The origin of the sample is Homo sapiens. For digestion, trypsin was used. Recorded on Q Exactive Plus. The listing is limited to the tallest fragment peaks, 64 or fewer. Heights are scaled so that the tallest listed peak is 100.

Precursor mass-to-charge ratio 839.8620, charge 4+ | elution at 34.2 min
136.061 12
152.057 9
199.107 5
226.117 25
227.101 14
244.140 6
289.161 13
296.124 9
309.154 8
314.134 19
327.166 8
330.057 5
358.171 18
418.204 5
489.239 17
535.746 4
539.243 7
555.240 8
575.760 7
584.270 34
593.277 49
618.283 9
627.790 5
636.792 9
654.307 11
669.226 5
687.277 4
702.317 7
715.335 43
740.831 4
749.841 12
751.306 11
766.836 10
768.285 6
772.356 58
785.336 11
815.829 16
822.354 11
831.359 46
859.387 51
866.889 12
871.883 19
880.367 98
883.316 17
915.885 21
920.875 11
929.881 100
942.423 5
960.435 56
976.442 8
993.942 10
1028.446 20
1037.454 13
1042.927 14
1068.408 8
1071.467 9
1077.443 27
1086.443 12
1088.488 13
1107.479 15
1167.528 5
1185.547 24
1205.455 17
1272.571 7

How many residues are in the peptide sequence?
30 residues.

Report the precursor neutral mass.
Neutral mass: 3355.419 Da; formula: (m/z − 1.00728) × 4.

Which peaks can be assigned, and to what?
{"199.107": "int PE-CO", "226.117": "int PQ", "227.101": "int PE", "244.140": "b2", "289.161": "y2", "296.124": "int PES-H2O", "309.154": "int PQT-H2O", "314.134": "int PES", "327.166": "int PQT", "358.171": "y6++", "418.204": "y3", "489.239": "y4", "535.746": "y10-H2O++", "539.243": "int PESPQ", "555.240": "int PAQEE", "584.270": "y11-H2O++", "593.277": "y11++", "618.283": "y5", "627.790": "y12-H2O++", "636.792": "y12++", "654.307": "int PAQEEV", "669.226": "b5", "687.277": "b12++", "702.317": "b13-H3PO4++", "715.335": "y6", "740.831": "y14-H2O++", "749.841": "y14++", "751.306": "b13++", "766.836": "b14-H3PO4++", "768.285": "b6", "772.356": "y7", "785.336": "b7-H3PO4", "815.829": "b14++", "831.359": "b15-H3PO4++", "859.387": "y8", "883.316": "b7", "920.875": "b16-H2O++", "929.881": "b16++", "942.423": "y9-H2O", "960.435": "y9", "993.942": "b18-H3PO4++", "1037.454": "b19-H3PO4++", "1042.927": "b18++", "1071.467": "y10-NH3", "1077.443": "b19-H2O++", "1086.443": "b19++", "1088.488": "y10", "1107.479": "b10-H3PO4", "1167.528": "y11-H2O", "1185.547": "y11", "1205.455": "b10", "1272.571": "y12"}

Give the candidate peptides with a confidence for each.
RSS(+79.97)EEVDGQHPAQEEVPESPQTSGPEAENR
Confidence: 85%
Alternatives: RS(+79.97)SEEVDGQHPAQEEVPESPQTSGPEAENR - 15%
The site of the modification is ambiguous.

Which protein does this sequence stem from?
CapZ-interacting protein (RCSD1, Q6JBY9), residues 266 to 295.